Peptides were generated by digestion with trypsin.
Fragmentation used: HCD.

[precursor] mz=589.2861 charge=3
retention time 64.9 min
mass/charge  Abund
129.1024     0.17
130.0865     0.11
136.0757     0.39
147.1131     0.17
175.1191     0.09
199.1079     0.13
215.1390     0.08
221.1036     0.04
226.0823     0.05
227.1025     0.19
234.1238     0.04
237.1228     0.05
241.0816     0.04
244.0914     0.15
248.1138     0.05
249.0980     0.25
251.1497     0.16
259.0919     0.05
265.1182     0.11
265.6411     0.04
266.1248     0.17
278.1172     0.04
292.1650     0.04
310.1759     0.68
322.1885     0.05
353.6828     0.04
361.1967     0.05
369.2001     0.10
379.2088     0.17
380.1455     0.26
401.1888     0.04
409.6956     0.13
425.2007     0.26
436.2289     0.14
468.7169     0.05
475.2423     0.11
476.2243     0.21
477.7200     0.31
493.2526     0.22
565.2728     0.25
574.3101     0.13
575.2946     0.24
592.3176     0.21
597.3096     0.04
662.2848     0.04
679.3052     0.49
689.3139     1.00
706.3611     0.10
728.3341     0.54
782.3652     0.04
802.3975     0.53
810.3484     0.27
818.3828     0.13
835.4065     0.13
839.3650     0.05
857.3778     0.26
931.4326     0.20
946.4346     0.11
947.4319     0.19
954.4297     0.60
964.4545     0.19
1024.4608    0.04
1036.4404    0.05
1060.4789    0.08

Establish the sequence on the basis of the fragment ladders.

The precursor, m/z 589.2861 with charge state 3+, has neutral mass 1764.836 Da.

From a start of water plus a proton (19.018), the y ions read from the C-terminal end:
y1 147.1131: +128.0953 = K
y2 310.1759: +163.0628 = Y
y3 425.2007: +115.0248 = D
y5 689.3139: +264.1132 = a gap consistent with T + Y
y6 802.3975: +113.0836 = L/I
y7 931.4326: +129.0351 = E
y8 1060.4789: +129.0463 = E
Interval from the last y ion to the full peptide (MH+): 705.36 = a gap (residues unknown)

b ladder, read from the N-terminal end, beginning with a proton (1.007):
b2 266.1248: +265.1175 = a gap consistent with H + Q
b3 379.2088: +113.0840 = L/I
b4 493.2526: +114.0438 = N
b5 592.3176: +99.0650 = V
b6 706.3611: +114.0435 = N
b7 835.4065: +129.0454 = E
b8 964.4545: +129.0480 = E

The steps fix <265.1175>LNVNEEL<264.1132>DYK, where a mass stands for residues that they leave open. Leu and Ile weigh the same, so both are written L.

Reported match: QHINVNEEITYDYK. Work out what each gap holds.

- QH: calculated 265.117, observed 265.1175
- TY: calculated 264.111, observed 264.1132
Whole peptide: calculated 1764.832 Da, measured 1764.836.

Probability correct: 99%
Marked peaks: 689.3139: y5, 310.1759: y2, 802.3975: y6, 136.0757: immonium Y, 380.1455: int. TYD, 425.2007: y3, 249.0980: b2-NH3, 575.2946: b5-NH3, 493.2526: b4, 476.2243: b4-NH3, 592.3176: b5, 931.4326: y7, 947.4319: b8-NH3, 964.4545: b8, 147.1131: y1, 129.1024: y1-H2O, 379.2088: b3, 266.1248: b2, 251.1497: int. HI, 244.0914: int. NE, 574.3101: b5-H2O, 818.3828: b7-NH3, 835.4065: b7, 409.6956: b7-NH3 2+, 475.2423: b4-H2O, 946.4346: b8-H2O, 265.1182: int. TY, 130.0865: y1-NH3, 706.3611: b6, 1060.4789: y8, 215.1390: int. IT, 361.1967: b3-H2O, 248.1138: b2-H2O, 237.1228: int. TY-CO, 226.0823: int. NE-H2O, 259.0919: int. EE, 292.1650: y2-H2O, 353.6828: b6 2+, 241.0816: int. EE-H2O
Likely interfering peptide: KSGYQDMPEYENFR (3+, m/z 588.60): 175.1191: y1, 322.1885: y2, 436.2289: y3, 565.2728: y4, 679.3052: b6, 728.3341: y5, 810.3484: b7, 857.3778: y6, 954.4297: y7, 1036.4404: b9